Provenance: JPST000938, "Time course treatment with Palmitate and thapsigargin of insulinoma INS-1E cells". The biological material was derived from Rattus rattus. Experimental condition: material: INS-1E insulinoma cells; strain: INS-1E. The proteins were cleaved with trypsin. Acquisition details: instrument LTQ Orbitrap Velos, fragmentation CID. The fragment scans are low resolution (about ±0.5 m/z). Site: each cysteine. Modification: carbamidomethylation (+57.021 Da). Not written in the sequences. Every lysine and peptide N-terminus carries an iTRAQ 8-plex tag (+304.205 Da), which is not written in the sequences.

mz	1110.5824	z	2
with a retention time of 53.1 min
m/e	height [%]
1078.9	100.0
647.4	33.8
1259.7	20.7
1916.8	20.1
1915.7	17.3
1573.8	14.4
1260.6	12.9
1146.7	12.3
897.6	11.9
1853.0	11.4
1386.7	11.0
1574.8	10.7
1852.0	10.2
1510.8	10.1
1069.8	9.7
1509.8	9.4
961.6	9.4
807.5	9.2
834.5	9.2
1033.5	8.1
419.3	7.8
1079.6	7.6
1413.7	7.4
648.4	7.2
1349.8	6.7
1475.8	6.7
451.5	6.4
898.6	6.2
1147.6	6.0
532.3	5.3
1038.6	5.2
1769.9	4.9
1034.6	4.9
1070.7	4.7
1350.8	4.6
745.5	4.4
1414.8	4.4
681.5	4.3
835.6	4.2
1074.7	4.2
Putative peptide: NLDCPELISEFM[+15.9949]K
Estimated probability: 0.90
Chemical formula: C83[13C]14H158N22[15N]2O30S2
Theoretical neutral mass: 2219.1428 Da
Mass error: +3.4 ppm
Backbone bonds with an ion: 9 of 12
From protein: Cbx5 protein (Cbx5, B2RYU7)
Protein positions: 56-68
Neutral mass: 2219.150 Da
Residues whose order the peaks leave open: P5-E6, S9-E10, F11-M12
Peaks accounted for: y1 451.5 | y3 745.5 | y5 961.6 | y6 1074.7 | y9 1413.7 | y10 1573.8 | b1 419.3 | b2 532.3 | b3 647.4 | b4 807.5 | b6 1033.5 | b7 1146.7 | b8 1259.7 | b10 1475.8 | b12 1769.9 | b3+i 648.4 | b6+i 1034.6 | b7+i 1147.6 | b8+i 1260.6 | y9+i 1414.8 | y10+i 1574.8